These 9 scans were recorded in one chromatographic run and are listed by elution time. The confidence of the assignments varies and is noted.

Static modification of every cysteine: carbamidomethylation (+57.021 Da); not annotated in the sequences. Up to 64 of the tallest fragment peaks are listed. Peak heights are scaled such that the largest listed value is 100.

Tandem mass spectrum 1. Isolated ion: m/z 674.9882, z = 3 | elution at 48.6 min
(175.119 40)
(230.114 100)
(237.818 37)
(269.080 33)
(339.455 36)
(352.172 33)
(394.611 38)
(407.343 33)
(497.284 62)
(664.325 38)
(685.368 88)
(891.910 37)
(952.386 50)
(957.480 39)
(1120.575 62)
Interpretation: YRSQECGAIGSQTSPQPR selected as M+1, 90%
Backbone bonds with an ion: 5 of 17
Neutral mass: 2021.943 Da (M+1 peak)
Peak assignments:
(175.119 40) y1
(230.114 100) ?
(237.818 37) ?
(269.080 33) ?
(339.455 36) ?
(352.172 33) ?
(394.611 38) ?
(407.343 33) ?
(497.284 62) y4
(664.325 38) ?
(685.368 88) y6
(891.910 37) ?
(952.386 50) b8
(957.480 39) y9
(1120.575 62) ?

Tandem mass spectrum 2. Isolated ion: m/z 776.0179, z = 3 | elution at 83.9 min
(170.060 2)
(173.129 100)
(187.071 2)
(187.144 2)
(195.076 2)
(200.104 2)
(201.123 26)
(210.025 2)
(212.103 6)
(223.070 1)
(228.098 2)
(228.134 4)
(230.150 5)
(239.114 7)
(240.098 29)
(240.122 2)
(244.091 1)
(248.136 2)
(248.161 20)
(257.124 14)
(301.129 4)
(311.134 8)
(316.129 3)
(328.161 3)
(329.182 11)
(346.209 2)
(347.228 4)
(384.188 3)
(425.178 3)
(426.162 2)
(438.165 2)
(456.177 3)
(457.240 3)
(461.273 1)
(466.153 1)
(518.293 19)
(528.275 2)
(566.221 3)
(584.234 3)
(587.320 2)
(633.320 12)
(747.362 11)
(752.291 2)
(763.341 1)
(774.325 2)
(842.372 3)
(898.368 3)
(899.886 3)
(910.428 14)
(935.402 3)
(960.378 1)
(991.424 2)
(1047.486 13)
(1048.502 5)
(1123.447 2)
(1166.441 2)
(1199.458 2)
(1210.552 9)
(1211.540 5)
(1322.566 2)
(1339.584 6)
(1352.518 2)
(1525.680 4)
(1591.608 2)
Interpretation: TVQQADGTWEYHYNN(deam)GNVTK, 99%
Backbone bonds with an ion: 16 of 19
Neutral mass: 2325.032 Da
Peak assignments:
(170.060 2) ?
(173.129 100) a2
(187.071 2) internal AD
(187.144 2) ?
(195.076 2) ?
(200.104 2) internal QA
(201.123 26) b2
(210.025 2) ?
(212.103 6) ?
(223.070 1) ?
(228.098 2) ?
(228.134 4) internal VQ
(230.150 5) y2-H2O
(239.114 7) ?
(240.098 29) ?
(240.122 2) ?
(244.091 1) internal ADG
(248.136 2) ?
(248.161 20) y2
(257.124 14) internal QQ
(301.129 4) internal YH
(311.134 8) ?
(316.129 3) internal WE
(328.161 3) internal QQA
(329.182 11) b3
(346.209 2) ?
(347.228 4) y3
(384.188 3) ?
(425.178 3) ?
(426.162 2) ?
(438.165 2) ?
(456.177 3) ?
(457.240 3) b4
(461.273 1) y4
(466.153 1) ?
(518.293 19) y5
(528.275 2) b5
(566.221 3) ?
(584.234 3) ?
(587.320 2) ?
(633.320 12) y6
(747.362 11) y7
(752.291 2) ?
(763.341 1) y12++
(774.325 2) ?
(842.372 3) y14++
(898.368 3) ?
(899.886 3) y15++
(910.428 14) y8
(935.402 3) y16++
(960.378 1) ?
(991.424 2) ?
(1047.486 13) y9
(1048.502 5) ?
(1123.447 2) ?
(1166.441 2) ?
(1199.458 2) ?
(1210.552 9) y10
(1211.540 5) ?
(1322.566 2) y11-NH3
(1339.584 6) y11
(1352.518 2) ?
(1525.680 4) y12
(1591.608 2) ?

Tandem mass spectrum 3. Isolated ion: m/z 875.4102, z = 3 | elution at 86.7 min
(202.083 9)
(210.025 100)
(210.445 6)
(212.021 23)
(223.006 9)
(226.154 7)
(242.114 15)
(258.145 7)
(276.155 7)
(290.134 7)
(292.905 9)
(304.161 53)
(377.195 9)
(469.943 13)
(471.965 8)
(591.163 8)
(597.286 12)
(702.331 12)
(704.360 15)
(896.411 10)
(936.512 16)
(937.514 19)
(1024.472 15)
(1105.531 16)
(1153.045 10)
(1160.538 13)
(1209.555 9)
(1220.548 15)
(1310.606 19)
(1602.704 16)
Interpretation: STAPGAVYSRDDWNAGRDLSAEER selected as M+1, 60%
Neutral mass: 2623.209 Da (M+1 peak)
Peak assignments:
(202.083 9) ?
(210.025 100) ?
(210.445 6) ?
(212.021 23) ?
(223.006 9) ?
(226.154 7) ?
(242.114 15) b3-H2O
(258.145 7) ?
(276.155 7) ?
(290.134 7) ?
(292.905 9) ?
(304.161 53) y2
(377.195 9) ?
(469.943 13) ?
(471.965 8) ?
(591.163 8) ?
(597.286 12) ?
(702.331 12) y12++
(704.360 15) y6
(896.411 10) ?
(936.512 16) ?
(937.514 19) ?
(1024.472 15) ?
(1105.531 16) b11
(1153.045 10) ?
(1160.538 13) b22++
(1209.555 9) y22-NH3++
(1220.548 15) b12
(1310.606 19) ?
(1602.704 16) ?

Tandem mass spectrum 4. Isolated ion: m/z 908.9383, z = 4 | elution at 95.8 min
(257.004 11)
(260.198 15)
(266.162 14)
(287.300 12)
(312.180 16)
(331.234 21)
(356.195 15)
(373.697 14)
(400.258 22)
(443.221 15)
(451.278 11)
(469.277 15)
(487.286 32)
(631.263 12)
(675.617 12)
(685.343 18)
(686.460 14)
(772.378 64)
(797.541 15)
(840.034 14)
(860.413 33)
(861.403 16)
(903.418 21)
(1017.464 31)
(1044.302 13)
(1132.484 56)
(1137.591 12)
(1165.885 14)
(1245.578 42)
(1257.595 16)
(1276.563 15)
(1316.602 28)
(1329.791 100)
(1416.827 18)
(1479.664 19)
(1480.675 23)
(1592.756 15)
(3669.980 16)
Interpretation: RAMVSSGGGGVTSEHKQQNQLYALDNMSIEMHR selected as M+1, 85%
Backbone bonds with an ion: 12 of 32
Neutral mass: 3631.724 Da (M+1 peak)
Peak assignments:
(257.004 11) ?
(260.198 15) ?
(266.162 14) internal HK
(287.300 12) ?
(312.180 16) y2
(331.234 21) ?
(356.195 15) internal NQL
(373.697 14) ?
(400.258 22) ?
(443.221 15) y3
(451.278 11) ?
(469.277 15) ?
(487.286 32) ?
(631.263 12) ?
(675.617 12) ?
(685.343 18) y5
(686.460 14) ?
(772.378 64) y6
(797.541 15) ?
(840.034 14) ?
(860.413 33) b10
(861.403 16) ?
(903.418 21) y7
(1017.464 31) y8
(1044.302 13) ?
(1132.484 56) y9
(1137.591 12) ?
(1165.885 14) ?
(1245.578 42) y10
(1257.595 16) ?
(1276.563 15) ?
(1316.602 28) y11
(1329.791 100) ?
(1416.827 18) ?
(1479.664 19) y12
(1480.675 23) y12 isotope
(1592.756 15) y13
(3669.980 16) ?

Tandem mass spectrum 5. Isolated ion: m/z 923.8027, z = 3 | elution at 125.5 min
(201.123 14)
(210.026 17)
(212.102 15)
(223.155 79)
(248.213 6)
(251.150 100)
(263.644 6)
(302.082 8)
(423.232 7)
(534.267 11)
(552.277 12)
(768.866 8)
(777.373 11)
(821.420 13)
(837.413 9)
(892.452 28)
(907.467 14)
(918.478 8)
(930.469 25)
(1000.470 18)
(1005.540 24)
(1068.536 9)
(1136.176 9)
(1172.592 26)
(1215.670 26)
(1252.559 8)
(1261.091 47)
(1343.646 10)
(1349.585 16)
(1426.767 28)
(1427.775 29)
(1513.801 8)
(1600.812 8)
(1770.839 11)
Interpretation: RPPESYSLHTSSPNPLLADEFAALR selected as M+1, 90%
Backbone bonds with an ion: 8 of 24
Neutral mass: 2768.386 Da (M+1 peak)
Peak assignments:
(201.123 14) ?
(210.026 17) ?
(212.102 15) ?
(223.155 79) ?
(248.213 6) ?
(251.150 100) ?
(263.644 6) ?
(302.082 8) ?
(423.232 7) ?
(534.267 11) b9++
(552.277 12) ?
(768.866 8) b14-NH3++
(777.373 11) b14++
(821.420 13) y7
(837.413 9) ?
(892.452 28) y8
(907.467 14) ?
(918.478 8) ?
(930.469 25) b8
(1000.470 18) ?
(1005.540 24) y9
(1068.536 9) ?
(1136.176 9) ?
(1172.592 26) ?
(1215.670 26) y11
(1252.559 8) ?
(1261.091 47) ?
(1343.646 10) ?
(1349.585 16) ?
(1426.767 28) y13
(1427.775 29) y13 isotope
(1513.801 8) y14
(1600.812 8) ?
(1770.839 11) ?

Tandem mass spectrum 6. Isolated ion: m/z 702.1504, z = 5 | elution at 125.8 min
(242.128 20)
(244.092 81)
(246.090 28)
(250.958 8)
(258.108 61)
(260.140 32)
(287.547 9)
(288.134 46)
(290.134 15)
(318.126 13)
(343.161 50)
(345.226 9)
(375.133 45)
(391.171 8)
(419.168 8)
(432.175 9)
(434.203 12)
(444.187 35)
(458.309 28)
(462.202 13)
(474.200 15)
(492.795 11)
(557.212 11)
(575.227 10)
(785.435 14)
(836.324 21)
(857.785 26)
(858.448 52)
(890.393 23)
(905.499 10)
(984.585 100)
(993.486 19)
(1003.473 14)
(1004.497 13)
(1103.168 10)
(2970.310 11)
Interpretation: SSTWMNEVPETRYDQLYGINHPDVSKIGIR selected as M+1, 60%
Neutral mass: 3505.716 Da (M+1 peak)
Peak assignments:
(242.128 20) ?
(244.092 81) ?
(246.090 28) ?
(250.958 8) ?
(258.108 61) b3-H2O
(260.140 32) ?
(287.547 9) ?
(288.134 46) ?
(290.134 15) ?
(318.126 13) ?
(343.161 50) internal NEV
(345.226 9) y3
(375.133 45) internal MNE
(391.171 8) ?
(419.168 8) ?
(432.175 9) ?
(434.203 12) a4
(444.187 35) b4-H2O
(458.309 28) y4
(462.202 13) b4
(474.200 15) internal MNEV
(492.795 11) y9++
(557.212 11) ?
(575.227 10) b5-H2O
(785.435 14) ?
(836.324 21) b7
(857.785 26) y22+++
(858.448 52) ?
(890.393 23) ?
(905.499 10) y16++
(984.585 100) y9
(993.486 19) ?
(1003.473 14) ?
(1004.497 13) ?
(1103.168 10) ?
(2970.310 11) ?

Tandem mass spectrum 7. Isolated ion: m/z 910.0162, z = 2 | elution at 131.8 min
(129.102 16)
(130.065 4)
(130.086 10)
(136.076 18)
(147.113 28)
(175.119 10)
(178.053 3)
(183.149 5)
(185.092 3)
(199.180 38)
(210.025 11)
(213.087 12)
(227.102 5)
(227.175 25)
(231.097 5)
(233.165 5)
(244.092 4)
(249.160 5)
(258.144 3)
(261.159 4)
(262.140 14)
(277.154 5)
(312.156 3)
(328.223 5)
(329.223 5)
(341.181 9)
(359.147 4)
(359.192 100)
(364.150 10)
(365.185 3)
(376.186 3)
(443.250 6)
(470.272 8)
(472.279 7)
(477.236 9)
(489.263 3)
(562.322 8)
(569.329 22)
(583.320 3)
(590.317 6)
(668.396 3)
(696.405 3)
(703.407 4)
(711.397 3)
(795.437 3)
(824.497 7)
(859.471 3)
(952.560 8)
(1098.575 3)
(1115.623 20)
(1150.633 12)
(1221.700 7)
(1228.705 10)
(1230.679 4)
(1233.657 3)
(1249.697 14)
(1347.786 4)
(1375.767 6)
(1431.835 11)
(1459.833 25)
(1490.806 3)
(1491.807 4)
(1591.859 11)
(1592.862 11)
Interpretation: LLTDFLYQRVPLPDK selected as M+1, 99%
Backbone bonds with an ion: 13 of 14
Neutral mass: 1818.018 Da (M+1 peak)
Peak assignments:
(129.102 16) y1-H2O
(130.065 4) ?
(130.086 10) y1-NH3
(136.076 18) Y immonium
(147.113 28) y1
(175.119 10) ?
(178.053 3) ?
(183.149 5) ?
(185.092 3) internal PD-CO
(199.180 38) a2
(210.025 11) ?
(213.087 12) internal PD
(227.102 5) ?
(227.175 25) b2
(231.097 5) ?
(233.165 5) internal FL-CO
(244.092 4) ?
(249.160 5) internal LY-CO
(258.144 3) ?
(261.159 4) internal FL
(262.140 14) y2
(277.154 5) internal LY
(312.156 3) ?
(328.223 5) b3
(329.223 5) ?
(341.181 9) y3-H2O
(359.147 4) ?
(359.192 100) y3
(364.150 10) internal TDF
(365.185 3) ?
(376.186 3) internal DFL
(443.250 6) b4
(470.272 8) ?
(472.279 7) y4
(477.236 9) internal LTDF
(489.263 3) ?
(562.322 8) a5
(569.329 22) y5
(583.320 3) ?
(590.317 6) b5
(668.396 3) y6
(696.405 3) ?
(703.407 4) b6
(711.397 3) ?
(795.437 3) ?
(824.497 7) y7
(859.471 3) ?
(952.560 8) y8
(1098.575 3) ?
(1115.623 20) y9
(1150.633 12) b9
(1221.700 7) a10
(1228.705 10) y10
(1230.679 4) ?
(1233.657 3) ?
(1249.697 14) b10
(1347.786 4) ?
(1375.767 6) y11
(1431.835 11) a12
(1459.833 25) b12
(1490.806 3) y12
(1491.807 4) y12 isotope
(1591.859 11) y13
(1592.862 11) y13 isotope

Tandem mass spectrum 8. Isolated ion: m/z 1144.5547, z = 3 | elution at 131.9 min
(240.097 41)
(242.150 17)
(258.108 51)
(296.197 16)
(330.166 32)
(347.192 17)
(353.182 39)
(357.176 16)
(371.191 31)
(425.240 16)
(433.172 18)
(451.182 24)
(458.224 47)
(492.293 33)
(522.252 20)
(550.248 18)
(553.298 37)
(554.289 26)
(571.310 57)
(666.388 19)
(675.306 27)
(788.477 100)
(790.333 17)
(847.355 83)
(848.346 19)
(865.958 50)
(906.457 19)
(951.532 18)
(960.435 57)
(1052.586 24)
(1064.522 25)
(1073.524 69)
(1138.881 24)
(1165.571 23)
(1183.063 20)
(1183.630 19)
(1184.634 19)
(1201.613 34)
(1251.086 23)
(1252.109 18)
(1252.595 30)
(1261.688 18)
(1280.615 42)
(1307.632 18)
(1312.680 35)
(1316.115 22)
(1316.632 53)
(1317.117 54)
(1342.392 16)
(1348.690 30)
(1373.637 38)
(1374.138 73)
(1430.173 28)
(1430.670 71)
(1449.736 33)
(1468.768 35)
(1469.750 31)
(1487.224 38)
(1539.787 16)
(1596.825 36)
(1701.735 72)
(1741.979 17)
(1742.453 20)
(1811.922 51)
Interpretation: TVEQLLDAGSSSDTDVSQGAGVEMTYPAKGFLR selected as M+2, 99%
Backbone bonds with an ion: 17 of 32
Neutral mass: 3430.642 Da (M+2 peak)
Peak assignments:
(240.097 41) ?
(242.150 17) ?
(258.108 51) ?
(296.197 16) ?
(330.166 32) b3
(347.192 17) ?
(353.182 39) internal EQL-H2O
(357.176 16) internal VEQ
(371.191 31) internal EQL
(425.240 16) ?
(433.172 18) ?
(451.182 24) ?
(458.224 47) b4
(492.293 33) y4
(522.252 20) ?
(550.248 18) ?
(553.298 37) b5-H2O
(554.289 26) b5-NH3
(571.310 57) b5
(666.388 19) b6-H2O
(675.306 27) ?
(788.477 100) y7
(790.333 17) ?
(847.355 83) ?
(848.346 19) ?
(865.958 50) ?
(906.457 19) y17++
(951.532 18) y8
(960.435 57) ?
(1052.586 24) y9
(1064.522 25) ?
(1073.524 69) ?
(1138.881 24) ?
(1165.571 23) ?
(1183.063 20) ?
(1183.630 19) y10
(1184.634 19) y10 isotope
(1201.613 34) ?
(1251.086 23) ?
(1252.109 18) y24++
(1252.595 30) ?
(1261.688 18) ?
(1280.615 42) y25++
(1307.632 18) y26-NH3++
(1312.680 35) y11
(1316.115 22) y26++
(1316.632 53) ?
(1317.117 54) ?
(1342.392 16) ?
(1348.690 30) ?
(1373.637 38) y27++
(1374.138 73) y27++ isotope
(1430.173 28) y28++
(1430.670 71) y28++ isotope
(1449.736 33) ?
(1468.768 35) y13
(1469.750 31) ?
(1487.224 38) ?
(1539.787 16) y14
(1596.825 36) y15
(1701.735 72) ?
(1741.979 17) ?
(1742.453 20) ?
(1811.922 51) y17

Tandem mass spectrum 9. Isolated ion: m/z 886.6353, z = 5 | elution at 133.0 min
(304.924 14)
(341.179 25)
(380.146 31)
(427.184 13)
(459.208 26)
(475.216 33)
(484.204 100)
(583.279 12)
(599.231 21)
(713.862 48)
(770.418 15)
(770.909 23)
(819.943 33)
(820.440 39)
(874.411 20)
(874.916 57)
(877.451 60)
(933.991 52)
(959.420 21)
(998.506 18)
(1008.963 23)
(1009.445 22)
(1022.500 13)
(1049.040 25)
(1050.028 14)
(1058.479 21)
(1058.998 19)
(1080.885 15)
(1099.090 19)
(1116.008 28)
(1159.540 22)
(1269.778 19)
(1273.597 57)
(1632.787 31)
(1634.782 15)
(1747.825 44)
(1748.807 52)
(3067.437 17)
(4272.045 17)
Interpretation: TDYLPRFEHNPYVDPDGVDVTELDVLPFNTHEQIRER selected as M+3, 90%
Backbone bonds with an ion: 16 of 36
Neutral mass: 4428.140 Da (M+3 peak)
Peak assignments:
(304.924 14) ?
(341.179 25) ?
(380.146 31) b3
(427.184 13) internal VDPD
(459.208 26) internal TELD
(475.216 33) b4-H2O
(484.204 100) internal PDGVD
(583.279 12) b14+++
(599.231 21) ?
(713.862 48) y11++
(770.418 15) y12++
(770.909 23) ?
(819.943 33) y13++
(820.440 39) y13++ isotope
(874.411 20) b14++
(874.916 57) b14++ isotope
(877.451 60) y14++
(933.991 52) y15++
(959.420 21) ?
(998.506 18) y16++
(1008.963 23) b17++
(1009.445 22) ?
(1022.500 13) b8
(1049.040 25) y17++
(1050.028 14) ?
(1058.479 21) b18++
(1058.998 19) ?
(1080.885 15) ?
(1099.090 19) ?
(1116.008 28) b19++
(1159.540 22) b9
(1269.778 19) ?
(1273.597 57) b10
(1632.787 31) b13
(1634.782 15) ?
(1747.825 44) b14
(1748.807 52) ?
(3067.437 17) ?
(4272.045 17) ?

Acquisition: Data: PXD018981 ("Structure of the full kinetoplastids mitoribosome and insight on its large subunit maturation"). Species in the dataset: Leishmania tarentolae and Trypanosoma cruzi cruzi. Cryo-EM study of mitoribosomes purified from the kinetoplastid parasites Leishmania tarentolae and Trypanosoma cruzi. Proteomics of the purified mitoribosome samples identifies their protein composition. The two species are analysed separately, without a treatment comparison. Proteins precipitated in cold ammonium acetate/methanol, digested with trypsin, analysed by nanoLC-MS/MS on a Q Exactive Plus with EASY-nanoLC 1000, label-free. Protein digestion was performed with trypsin. Fragmentation mode: HCD.